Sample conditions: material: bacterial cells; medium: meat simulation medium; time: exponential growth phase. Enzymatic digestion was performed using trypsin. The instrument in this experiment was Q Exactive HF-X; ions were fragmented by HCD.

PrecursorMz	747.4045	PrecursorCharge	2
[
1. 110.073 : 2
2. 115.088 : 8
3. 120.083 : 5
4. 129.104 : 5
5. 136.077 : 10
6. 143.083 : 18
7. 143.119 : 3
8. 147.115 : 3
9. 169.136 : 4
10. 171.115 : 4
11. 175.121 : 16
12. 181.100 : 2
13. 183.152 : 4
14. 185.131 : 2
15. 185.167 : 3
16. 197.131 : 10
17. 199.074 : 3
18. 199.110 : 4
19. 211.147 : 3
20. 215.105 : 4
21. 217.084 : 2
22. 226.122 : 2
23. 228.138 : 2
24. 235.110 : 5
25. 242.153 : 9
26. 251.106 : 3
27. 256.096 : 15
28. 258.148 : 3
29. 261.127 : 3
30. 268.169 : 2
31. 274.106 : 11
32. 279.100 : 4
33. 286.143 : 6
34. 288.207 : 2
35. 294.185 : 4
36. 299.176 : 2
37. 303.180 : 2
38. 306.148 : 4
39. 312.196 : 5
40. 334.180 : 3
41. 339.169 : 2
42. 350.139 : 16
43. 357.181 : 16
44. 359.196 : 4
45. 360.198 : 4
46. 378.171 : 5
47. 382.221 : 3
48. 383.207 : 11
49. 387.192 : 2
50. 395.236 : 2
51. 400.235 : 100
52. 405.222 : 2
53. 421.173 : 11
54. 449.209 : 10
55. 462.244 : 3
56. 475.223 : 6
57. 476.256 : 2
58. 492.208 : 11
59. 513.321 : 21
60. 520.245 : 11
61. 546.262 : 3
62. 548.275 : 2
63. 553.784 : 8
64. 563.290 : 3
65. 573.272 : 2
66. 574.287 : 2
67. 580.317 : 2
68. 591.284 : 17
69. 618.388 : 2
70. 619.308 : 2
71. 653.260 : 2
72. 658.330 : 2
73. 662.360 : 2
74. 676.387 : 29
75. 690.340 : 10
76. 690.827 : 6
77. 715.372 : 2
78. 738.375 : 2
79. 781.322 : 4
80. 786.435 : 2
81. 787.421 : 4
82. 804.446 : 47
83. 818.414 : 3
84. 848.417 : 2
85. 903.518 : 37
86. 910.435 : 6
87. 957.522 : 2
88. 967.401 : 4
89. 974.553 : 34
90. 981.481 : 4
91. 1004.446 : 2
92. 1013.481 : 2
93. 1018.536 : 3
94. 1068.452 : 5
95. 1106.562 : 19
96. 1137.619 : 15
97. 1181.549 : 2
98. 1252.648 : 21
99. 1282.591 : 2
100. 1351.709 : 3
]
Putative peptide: AAVDYAVQYIPQR
Probability correct: 99%
Runners-up: none found
PTMs: none; Monoisotopic mass: 1492.7674 Da; Matched intensity: 68%; Backbone bonds with an ion: 11 of 12; Observed mass: 1492.794 Da
Assigned peaks:
400.235	y3
804.446	y6
903.518	y7
974.553	y8
676.387	y5
513.321	y4
1252.648	y10
143.083	b2
591.284	b6
357.181	b4
175.121	y1
350.139	int(DYA)
1137.619	y9
520.245	b5
383.207	y3-NH3
449.209	int(AVDY)
136.077	immonium Y
242.153	b3
115.088	a2
286.143	int(AVD)
235.110	int(YA)
378.171	int(VDY)
171.115	int(AV)
215.105	int(VD)
787.421	y6-NH3
279.100	int(DY)
981.481	b9
563.290	a6
143.119	int(AV-CO)
818.414	b8
251.106	int(DY-CO)
462.244	int(YAVQ)
334.180	int(YAV)
1351.709	y11
957.522	y8-NH3
228.138	int(VQ)
573.272	b6-H2O
226.122	int(PQ)
339.169	b4-H2O
299.176	int(AVQ)
303.180	y2
Apparently also in the isolation window: IPTLTWQESM(ox)DR (2+, m/z 746.87): b2 211.147, b3 312.196, y5 653.260, y6 781.322, y7 967.401, y8 1068.452, y10 1282.591